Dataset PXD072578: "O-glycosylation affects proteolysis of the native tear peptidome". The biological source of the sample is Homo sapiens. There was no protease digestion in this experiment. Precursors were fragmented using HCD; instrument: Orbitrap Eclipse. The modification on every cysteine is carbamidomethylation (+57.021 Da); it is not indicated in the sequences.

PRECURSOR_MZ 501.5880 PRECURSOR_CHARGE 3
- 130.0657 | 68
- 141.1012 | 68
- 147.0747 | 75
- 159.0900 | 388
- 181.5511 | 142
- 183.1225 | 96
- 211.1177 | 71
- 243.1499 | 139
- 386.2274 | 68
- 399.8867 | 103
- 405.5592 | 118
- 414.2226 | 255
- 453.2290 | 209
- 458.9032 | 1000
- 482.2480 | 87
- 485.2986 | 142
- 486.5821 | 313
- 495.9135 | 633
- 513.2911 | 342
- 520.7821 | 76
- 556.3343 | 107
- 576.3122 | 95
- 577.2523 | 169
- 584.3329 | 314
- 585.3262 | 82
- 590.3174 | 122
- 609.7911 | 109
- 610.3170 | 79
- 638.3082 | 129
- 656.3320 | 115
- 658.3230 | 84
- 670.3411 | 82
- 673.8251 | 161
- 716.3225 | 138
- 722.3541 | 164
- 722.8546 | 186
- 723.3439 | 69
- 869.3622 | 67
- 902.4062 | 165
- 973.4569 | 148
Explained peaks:
mz,ion
147.0747,y1 +Q
577.2523,y4 +NRC
638.3082,y9^2
673.8251,y10^2 +A
414.2226,b3 +RAW
513.2911,b4 +V
584.3329,b5 +A
520.7821,b8^2 +WRN
716.3225,y5-NH3
902.4062,y6-NH3
973.4569,y7-NH3
211.1177,b2-NH3
590.3174,b9-NH3^2
670.3411,b10-NH3^2
386.2274,a3
485.2986,a4
556.3343,a5
495.9135,prec-NH3^3
159.0900,immonium W
Candidate: RAWVAWRNRCQ
Match confidence: confident
Molecular formula: C65H99N25O15S | Intensity explained: 51% | Cleavages seen: 8 of 10 | Source protein: Lysozyme C (LYZ, P61626) | Observed mass: 1501.742 Da | Order not fixed by the main ion series: W6-R7, R9-C10